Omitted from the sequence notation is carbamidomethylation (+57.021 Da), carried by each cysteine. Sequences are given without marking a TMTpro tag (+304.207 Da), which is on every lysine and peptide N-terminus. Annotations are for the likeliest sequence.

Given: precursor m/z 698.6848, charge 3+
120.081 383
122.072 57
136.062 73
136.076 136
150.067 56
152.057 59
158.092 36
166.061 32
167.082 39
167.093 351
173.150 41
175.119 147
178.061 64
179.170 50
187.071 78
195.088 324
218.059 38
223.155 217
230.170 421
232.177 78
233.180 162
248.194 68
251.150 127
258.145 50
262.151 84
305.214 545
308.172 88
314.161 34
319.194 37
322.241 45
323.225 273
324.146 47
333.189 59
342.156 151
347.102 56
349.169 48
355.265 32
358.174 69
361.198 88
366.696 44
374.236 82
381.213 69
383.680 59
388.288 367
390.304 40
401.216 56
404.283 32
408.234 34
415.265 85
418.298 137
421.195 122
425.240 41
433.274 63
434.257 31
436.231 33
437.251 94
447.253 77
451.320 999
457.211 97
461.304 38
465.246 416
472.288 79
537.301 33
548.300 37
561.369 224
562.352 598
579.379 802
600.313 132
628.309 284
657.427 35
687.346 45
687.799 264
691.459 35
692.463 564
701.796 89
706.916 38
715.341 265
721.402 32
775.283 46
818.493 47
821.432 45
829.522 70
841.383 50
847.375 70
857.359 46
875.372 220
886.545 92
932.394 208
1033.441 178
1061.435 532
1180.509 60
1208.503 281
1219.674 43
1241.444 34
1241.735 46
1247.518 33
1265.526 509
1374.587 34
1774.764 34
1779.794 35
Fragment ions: 120.081 = immonium F, 136.076 = immonium Y, 167.093 = int. GH-CO, 187.071 = int. GE, 195.088 = int. GH, 218.059 = int. CG, 223.155 = int. HI-CO, 251.150 = int. HI, 305.214 = tag ion, 308.172 = int. GHI, 342.156 = int. FGH, 347.102 = int. CGE, 415.265 = y4++, 436.231 = int. GHIQ, 437.251 = a1+, 451.320 = y1+, 465.246 = b1+, 561.369 = y2-H2O+, 562.352 = y2-NH3+, 579.379 = y2+, 600.313 = a2+, 628.309 = b2+, 687.346 = a3+, 692.463 = y3+, 701.796 = b9++, 715.341 = b3+, 829.522 = y4+, 847.375 = a4+, 857.359 = b4-H2O+, 875.372 = b4+, 886.545 = y5+, 932.394 = b5+, 1033.441 = a6+, 1061.435 = b6+, 1180.509 = a7+, 1208.503 = b7+, 1219.674 = y8+, 1247.518 = b8-H2O+, 1265.526 = b8+
Peptide matches:
#1 CYSCGEFGHIQK (99%)
Modifications: only the fixed ones; Formula: C79[13C]14H142N20[15N]4O26S2; Monoisotopic mass: 2093.0320 Da; Explained intensity: 67%; From protein: CCHC-type zinc finger nucleic acid binding protein (Cnbp, P53996); Protein's organism: Mus musculus; Measured neutral mass: 2093.033 Da; Residues whose order the peaks leave open: none

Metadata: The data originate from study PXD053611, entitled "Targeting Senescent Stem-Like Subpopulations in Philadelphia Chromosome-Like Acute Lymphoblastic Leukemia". The sample under study is from Mus musculus. Recorded for this sample: run type: fraction series; material: leukemia cells from xenograft; health: CRLF2-rearranged Ph-like B-cell acute lymphoblastic leukemia; treatment: ruxolitinib in vivo; extract: TiO2 phosphopeptide enrichment; mixed channels: ruxolitinib 0, 3, 7, 28, 56 days in two xenograft models; fraction: 19. Proteins were proteolysed with trypsin. The measurements used Q Exactive HF as the mass spectrometer and HCD for fragmentation.